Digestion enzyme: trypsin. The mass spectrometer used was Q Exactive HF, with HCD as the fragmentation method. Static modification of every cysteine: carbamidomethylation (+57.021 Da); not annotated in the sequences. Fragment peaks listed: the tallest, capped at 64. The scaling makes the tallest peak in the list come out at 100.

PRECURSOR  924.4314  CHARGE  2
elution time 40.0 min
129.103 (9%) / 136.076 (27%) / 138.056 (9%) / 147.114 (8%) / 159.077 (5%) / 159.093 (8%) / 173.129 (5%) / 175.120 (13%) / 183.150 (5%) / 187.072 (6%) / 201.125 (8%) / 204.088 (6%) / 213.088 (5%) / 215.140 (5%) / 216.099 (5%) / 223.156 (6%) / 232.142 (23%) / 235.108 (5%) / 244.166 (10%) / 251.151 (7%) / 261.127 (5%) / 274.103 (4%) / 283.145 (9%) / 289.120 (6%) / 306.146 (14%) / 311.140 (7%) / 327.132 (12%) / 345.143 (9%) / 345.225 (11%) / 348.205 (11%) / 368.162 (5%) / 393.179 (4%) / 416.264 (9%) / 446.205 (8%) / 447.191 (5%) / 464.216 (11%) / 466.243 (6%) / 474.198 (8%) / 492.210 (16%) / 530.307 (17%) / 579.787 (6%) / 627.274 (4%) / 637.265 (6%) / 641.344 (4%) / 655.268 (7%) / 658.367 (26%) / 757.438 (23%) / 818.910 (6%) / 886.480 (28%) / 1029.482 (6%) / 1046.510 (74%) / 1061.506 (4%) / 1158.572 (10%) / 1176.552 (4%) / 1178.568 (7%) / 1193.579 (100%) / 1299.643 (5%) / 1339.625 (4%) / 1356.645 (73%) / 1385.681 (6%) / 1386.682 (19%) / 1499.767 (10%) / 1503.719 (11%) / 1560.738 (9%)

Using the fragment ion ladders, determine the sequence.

The precursor at m/z 924.4314 with charge 2+ has a neutral mass of 1846.848 Da.

Reading the y ions from the C-terminus, with water plus a proton (19.018) as the start:
y1 175.120: +156.102 = R
y2 232.142: +57.022 = G
y3 345.225: +113.083 = L/I
y4 416.264: +71.039 = A
y5 530.307: +114.043 = N
y6 658.367: +128.060 = Q
y7 757.438: +99.071 = V
y8 886.480: +129.042 = E
y9 1046.510: +160.030 = C(+57.02)
y10 1193.579: +147.069 = F
y11 1356.645: +163.066 = Y
y12 1503.719: +147.074 = F
y13 1560.738: +57.019 = G
Difference between MH+ and the last y ion: 287.12 = a gap consistent with T + W

Start at 1.007 (a proton) and follow the b series from the N-terminus:
b ion 187.072: +186.065 = a gap consistent with W, or A + D, or E + G
b ion 345.143: +158.071 = a gap consistent with A + S, or G + T
b ion 492.210: +147.067 = F

Between the cleavages of b 187.072 and y 1560.738, by the precursor mass: 101.05 = T

That gives [186.065]TGFYFCEVQNALGR; these steps do not settle the rest. Leu and Ile weigh the same, so both are written L.

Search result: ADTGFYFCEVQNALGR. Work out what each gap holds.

186.065 = AD (calculated 186.064)
Calculated mass 1846.831 Da; observed 1846.848 Da.

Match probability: 99%
Matched peaks:
imm(Y): 136.076
a2+: 159.077
y1+: 175.120
b2+: 187.072
y2+: 232.142
int DTG: 274.103
int FY-CO: 283.145
int TGF: 306.146
int FY: 311.140
b4-H2O+: 327.132
b4+: 345.143
y3+: 345.225
int GFY: 368.162
y4+: 416.264
a5+: 464.216
b5-H2O+: 474.198
b5+: 492.210
y5+: 530.307
b6-H2O+: 637.265
y6-NH3+: 641.344
y6+: 658.367
y7+: 757.438
y8+: 886.480
y9-NH3+: 1029.482
y9+: 1046.510
y10-NH3+: 1176.552
y10+: 1193.579
y11-NH3+: 1339.625
y11+: 1356.645
y12+: 1503.719
y13+: 1560.738